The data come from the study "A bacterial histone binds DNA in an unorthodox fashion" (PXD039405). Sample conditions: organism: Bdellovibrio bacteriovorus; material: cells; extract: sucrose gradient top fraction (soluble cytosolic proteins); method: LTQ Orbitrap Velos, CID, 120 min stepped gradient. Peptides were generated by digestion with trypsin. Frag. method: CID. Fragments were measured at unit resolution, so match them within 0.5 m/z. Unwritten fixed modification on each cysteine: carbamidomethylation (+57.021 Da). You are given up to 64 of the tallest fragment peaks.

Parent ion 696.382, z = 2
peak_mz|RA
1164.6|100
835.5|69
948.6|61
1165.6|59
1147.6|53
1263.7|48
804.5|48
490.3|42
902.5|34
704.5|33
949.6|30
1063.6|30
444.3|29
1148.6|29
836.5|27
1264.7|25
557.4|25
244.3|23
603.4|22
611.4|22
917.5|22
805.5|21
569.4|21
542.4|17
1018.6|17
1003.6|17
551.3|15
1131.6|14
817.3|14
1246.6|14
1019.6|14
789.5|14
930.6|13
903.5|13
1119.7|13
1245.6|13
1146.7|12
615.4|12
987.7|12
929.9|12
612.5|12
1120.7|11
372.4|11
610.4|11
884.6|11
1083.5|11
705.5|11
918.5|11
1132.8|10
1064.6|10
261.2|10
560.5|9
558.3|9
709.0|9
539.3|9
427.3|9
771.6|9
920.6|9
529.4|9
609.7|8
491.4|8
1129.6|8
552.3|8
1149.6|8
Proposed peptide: KVTDLMTLTQNK
P(correct): 99%
Modifications: none; Chemical formula: C59H106N16O20S; Calculated monoisotopic mass: 1390.7490 Da; Explained intensity: 68%; Cleavages seen: 11 of 11; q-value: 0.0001; Protein: Chromosome partition protein Smc (B9G79_17490, A0A1Z3NCN8); Position in protein: 350-361; Species: Bdellovibrio bacteriovorus; Measured neutral mass: 1390.749 Da
Peak identities: y10 1164.6 | y7 835.5 | y8 948.6 | y10 isotope 1165.6 | y10-NH3 1147.6 | y11 1263.7 | y4 490.3 | b8 902.5 | y6 704.5 | y8 isotope 949.6 | y9 1063.6 | b4 444.3 | y10-NH3 isotope 1148.6 | y7 isotope 836.5 | y11 isotope 1264.7 | b5 557.4 | y5 603.4 | b9 1003.6 | b10 1131.6 | y11-NH3 1246.6 | b7 789.5 | b8 isotope 903.5 | b11 1245.6 | y10-H2O 1146.7 | b8-H2O 884.6 | y6 isotope 705.5 | b10 isotope 1132.8 | y9 isotope 1064.6 | y2 261.2 | b5 isotope 558.3 | b5-H2O 539.3 | b4-NH3 427.3 | a5 529.4 | y4 isotope 491.4